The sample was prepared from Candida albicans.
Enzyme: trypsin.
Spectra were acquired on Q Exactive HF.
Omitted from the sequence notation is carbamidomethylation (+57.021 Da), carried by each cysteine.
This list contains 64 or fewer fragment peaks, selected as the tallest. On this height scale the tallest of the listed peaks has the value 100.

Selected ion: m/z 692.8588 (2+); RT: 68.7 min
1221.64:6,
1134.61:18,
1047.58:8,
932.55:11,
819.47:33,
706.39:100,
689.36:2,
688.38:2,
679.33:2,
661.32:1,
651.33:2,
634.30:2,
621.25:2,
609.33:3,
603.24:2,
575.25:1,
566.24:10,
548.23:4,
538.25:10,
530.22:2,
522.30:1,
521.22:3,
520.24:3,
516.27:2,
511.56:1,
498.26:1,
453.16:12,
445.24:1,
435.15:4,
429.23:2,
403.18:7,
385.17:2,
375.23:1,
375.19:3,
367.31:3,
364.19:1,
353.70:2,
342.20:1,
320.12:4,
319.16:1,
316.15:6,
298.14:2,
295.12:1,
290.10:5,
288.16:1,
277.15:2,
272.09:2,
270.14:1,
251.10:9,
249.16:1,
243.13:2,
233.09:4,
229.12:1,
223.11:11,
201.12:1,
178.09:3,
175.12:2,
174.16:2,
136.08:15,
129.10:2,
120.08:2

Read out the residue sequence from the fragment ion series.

Neutral mass 1383.703 Da (precursor m/z 692.8588, 2+).

Reading from the C-terminal end, the y series starts at water plus a proton (19.018):
y1 175.12: +156.10 = R
y3 375.23: +200.11 = a mass that would fit L/I + S, or T + V
y4 522.30: +147.07 = F
y5 609.33: +87.03 = S
y6 706.39: +97.06 = P
y7 819.47: +113.08 = L/I
y8 932.55: +113.08 = L/I
y9 1047.58: +115.03 = D
y10 1134.61: +87.03 = S
y11 1221.64: +87.03 = S
The whole peptide (MH+) lies 163.07 above the last y ion, matching Y

From a start of one proton (1.007), the b ions read from the N-terminal end:
b2 251.10: +250.09 = a mass that would fit S + Y
b4 453.16: +202.06 = a mass that would fit A + M, or D + S
b5 566.24: +113.08 = L/I
b6 679.33: +113.09 = L/I

The steps fix YSSDLLPSF{200.11}R, where a mass stands for residues that they leave open. Leu and Ile weigh the same, so both are written L.

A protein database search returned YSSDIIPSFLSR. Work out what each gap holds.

- LS: calculated 200.116, observed 200.11
Whole peptide: calculated 1383.703 Da, measured 1383.703.

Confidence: 99%
What each peak is: 706.39 (y6+); 819.47 (y7+); 1134.61 (y10+); 136.08 (imm(Y)); 453.16 (b4+); 223.11 (a2+); 932.55 (y8+); 538.25 (a5+); 566.24 (b5+); 251.10 (b2+); 1047.58 (y9+); 403.18 (int(SSDI)); 1221.64 (y11+); 316.15 (int(SDI)); 290.10 (int(SSD)); 320.12 (b3-H2O+); 435.15 (b4-H2O+); 548.23 (b5-H2O+); 233.09 (b2-H2O+); 609.33 (y5+); 175.12 (y1+); 688.38 (y6-H2O+); 298.14 (int(SDI-H2O)); 353.70 (y6++); 689.36 (y6-NH3+); 120.08 (imm(F)); 679.33 (b6+); 272.09 (int(SSD-H2O)); 651.33 (a6+); 429.23 (int(SDII)); 375.23 (y3+); 661.32 (b6-H2O+); 201.12 (int(LS)); 445.24 (int(IPSF)); 522.30 (y4+); 229.12 (int(DI)); 342.20 (int(DII))